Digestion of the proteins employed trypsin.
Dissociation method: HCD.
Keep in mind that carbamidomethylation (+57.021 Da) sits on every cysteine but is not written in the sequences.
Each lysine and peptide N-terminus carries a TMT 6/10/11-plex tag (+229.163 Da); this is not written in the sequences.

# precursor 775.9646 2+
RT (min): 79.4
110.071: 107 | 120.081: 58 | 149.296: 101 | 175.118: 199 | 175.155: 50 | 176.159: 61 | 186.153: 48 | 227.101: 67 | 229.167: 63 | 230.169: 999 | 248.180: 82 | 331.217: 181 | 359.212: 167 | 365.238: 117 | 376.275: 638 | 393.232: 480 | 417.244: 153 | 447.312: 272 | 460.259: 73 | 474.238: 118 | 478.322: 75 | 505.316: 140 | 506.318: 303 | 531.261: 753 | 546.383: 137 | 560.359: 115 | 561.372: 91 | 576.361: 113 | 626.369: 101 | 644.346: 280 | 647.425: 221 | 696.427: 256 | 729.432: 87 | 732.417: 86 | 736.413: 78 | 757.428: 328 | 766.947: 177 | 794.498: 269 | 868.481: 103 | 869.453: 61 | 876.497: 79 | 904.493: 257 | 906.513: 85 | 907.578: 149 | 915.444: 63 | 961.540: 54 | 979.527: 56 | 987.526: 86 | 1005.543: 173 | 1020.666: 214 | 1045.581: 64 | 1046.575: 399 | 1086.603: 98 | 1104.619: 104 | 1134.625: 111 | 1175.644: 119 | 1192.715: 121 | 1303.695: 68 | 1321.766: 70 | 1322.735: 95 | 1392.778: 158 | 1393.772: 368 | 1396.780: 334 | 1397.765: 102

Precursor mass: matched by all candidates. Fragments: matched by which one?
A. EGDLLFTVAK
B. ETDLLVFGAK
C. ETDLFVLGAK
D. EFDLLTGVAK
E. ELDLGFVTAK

EGDLLFTVAK (A).

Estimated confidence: 0.99
Matched peaks:
120.08 immonium F
230.17 cleaved tag
331.22 a1
359.21 b1
376.28 y1
447.31 y2
531.26 b3
546.38 y3
644.35 b4
647.43 y4
729.43 a5
757.43 b5
766.95 p-H2O²⁺
794.50 y5
876.50 a6
904.49 b6
907.58 y6
987.53 b7-H2O
1005.54 b7
1020.67 y7
1086.60 b8-H2O
1104.62 b8
1175.64 b9
1192.72 y9